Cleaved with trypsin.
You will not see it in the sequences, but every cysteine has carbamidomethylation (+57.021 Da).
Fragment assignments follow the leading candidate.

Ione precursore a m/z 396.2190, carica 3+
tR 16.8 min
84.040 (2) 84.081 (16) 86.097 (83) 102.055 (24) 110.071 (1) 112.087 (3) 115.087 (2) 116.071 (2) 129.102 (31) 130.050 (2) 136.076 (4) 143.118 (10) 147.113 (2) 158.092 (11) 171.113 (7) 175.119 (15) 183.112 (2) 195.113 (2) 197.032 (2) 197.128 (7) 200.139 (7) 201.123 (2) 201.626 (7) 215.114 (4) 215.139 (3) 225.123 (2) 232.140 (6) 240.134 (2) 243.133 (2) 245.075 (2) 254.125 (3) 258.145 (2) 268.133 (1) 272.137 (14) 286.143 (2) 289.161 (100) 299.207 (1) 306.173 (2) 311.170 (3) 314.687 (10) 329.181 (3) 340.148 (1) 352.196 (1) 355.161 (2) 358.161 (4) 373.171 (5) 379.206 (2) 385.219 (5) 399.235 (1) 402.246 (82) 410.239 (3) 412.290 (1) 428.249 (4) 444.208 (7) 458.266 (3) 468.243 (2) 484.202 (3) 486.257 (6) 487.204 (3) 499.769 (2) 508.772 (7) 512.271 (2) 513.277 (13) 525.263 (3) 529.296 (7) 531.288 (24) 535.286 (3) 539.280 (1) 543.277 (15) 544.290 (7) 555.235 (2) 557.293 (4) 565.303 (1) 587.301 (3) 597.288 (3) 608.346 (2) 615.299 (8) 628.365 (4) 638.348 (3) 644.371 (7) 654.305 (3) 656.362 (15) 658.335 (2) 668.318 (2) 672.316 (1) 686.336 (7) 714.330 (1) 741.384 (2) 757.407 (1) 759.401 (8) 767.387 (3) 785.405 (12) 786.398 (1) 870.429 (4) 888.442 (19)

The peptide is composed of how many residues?
Its length is 11 residues.

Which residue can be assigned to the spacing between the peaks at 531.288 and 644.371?
The interval measures 113.083 and matches leucine or isoleucine (L/I), residue mass 113.084.

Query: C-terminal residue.
Arginine, written R.

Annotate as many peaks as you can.
175.119 y1
232.140 y2
289.161 y3
402.246 y4
201.626 y4^2
531.288 y5
644.371 y6
759.401 y7
888.442 y8
508.772 y9^2
544.290 y10^2
171.113 b2
299.207 b3
428.249 b4
543.277 b5
656.362 b6
785.405 b7
158.092 y1-NH3
215.114 y2-NH3
272.137 y3-NH3
385.219 y4-NH3
513.277 y5-H2O
741.384 y7-H2O
870.429 y8-H2O
499.769 y9-H2O^2
535.286 y10-H2O^2
410.239 b4-H2O
525.263 b5-H2O
638.348 b6-H2O
767.387 b7-H2O
143.118 a2
628.365 a6
757.407 a7
200.139 int(AK)
215.139 int(LE-CO)
225.123 int(LE-H2O)
240.134 int(KE-H2O)
243.133 int(LE)
245.075 int(ED)
258.145 int(KE)
311.170 int(AKE-H2O)
329.181 int(AKE)
340.148 int(EDL-H2O)
355.161 int(KED-H2O)
358.161 int(EDL)
373.171 int(KED)
444.208 int(AKED)
486.257 int(KEDL)
487.204 int(EDLE)
84.081 immonium K-NH3
86.097 immonium L/I
102.055 immonium E
112.087 immonium R-NH3

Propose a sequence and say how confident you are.
1. VAKEDLEIGGR, almost certain

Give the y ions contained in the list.
y1, y2, y3, y4, y5, y6, y7, y8, y9 and y10.

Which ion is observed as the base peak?
The peak at m/z 289.161 is the ion y3, which here means the last 3 residues (GGR), charge 1+.

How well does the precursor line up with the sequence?
The m/z calculates to 396.2191, so the error is -0.2 ppm.